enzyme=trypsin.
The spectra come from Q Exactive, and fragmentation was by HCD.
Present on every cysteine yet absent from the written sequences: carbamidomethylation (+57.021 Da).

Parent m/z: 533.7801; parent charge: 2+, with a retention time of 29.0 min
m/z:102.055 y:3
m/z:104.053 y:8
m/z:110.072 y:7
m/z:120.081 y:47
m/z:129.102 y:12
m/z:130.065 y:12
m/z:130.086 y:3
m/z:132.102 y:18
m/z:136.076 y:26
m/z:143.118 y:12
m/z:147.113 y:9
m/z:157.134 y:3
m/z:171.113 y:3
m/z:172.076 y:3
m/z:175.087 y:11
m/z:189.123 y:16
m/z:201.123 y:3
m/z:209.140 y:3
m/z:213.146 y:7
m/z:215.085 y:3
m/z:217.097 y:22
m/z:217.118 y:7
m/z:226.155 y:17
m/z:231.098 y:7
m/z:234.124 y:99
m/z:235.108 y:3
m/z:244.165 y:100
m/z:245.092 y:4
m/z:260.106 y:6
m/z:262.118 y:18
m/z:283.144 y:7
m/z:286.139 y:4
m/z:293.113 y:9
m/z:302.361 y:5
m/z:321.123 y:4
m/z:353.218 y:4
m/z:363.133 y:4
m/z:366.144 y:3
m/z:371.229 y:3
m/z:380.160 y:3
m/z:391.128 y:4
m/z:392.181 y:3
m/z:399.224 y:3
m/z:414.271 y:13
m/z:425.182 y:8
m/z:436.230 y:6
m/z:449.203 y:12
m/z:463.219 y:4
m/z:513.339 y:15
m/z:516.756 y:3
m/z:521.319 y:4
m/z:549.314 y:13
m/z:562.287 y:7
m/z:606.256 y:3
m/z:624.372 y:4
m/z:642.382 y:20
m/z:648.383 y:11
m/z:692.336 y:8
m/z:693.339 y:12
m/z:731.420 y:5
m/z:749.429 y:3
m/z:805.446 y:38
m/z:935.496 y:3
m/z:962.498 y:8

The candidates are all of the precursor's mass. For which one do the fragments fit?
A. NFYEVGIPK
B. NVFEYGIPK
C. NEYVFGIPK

NFYEVGIPK, candidate A. b and y ions matched in the spectrum: 8 for A, 3 for B and 3 for C.

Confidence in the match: 0.99
Peak assignments:
y2: 244.165
a2: 234.124
imm. F: 120.081
y7: 805.446
imm. Y: 136.076
y6: 642.382
b2: 262.118
y2-H2O: 226.155
y5: 513.339
y4: 414.271
int GI-CO: 143.118
y1-H2O: 129.102
int YEVG: 449.203
int YE: 293.113
y1: 147.113
b3: 425.182
y6-H2O: 624.372
int EVG: 286.139
b2-NH3: 245.092
y8-NH3: 935.496
int YEV: 392.181
int EVGI: 399.224
int GI: 171.113
imm. E: 102.055
y1-NH3: 130.086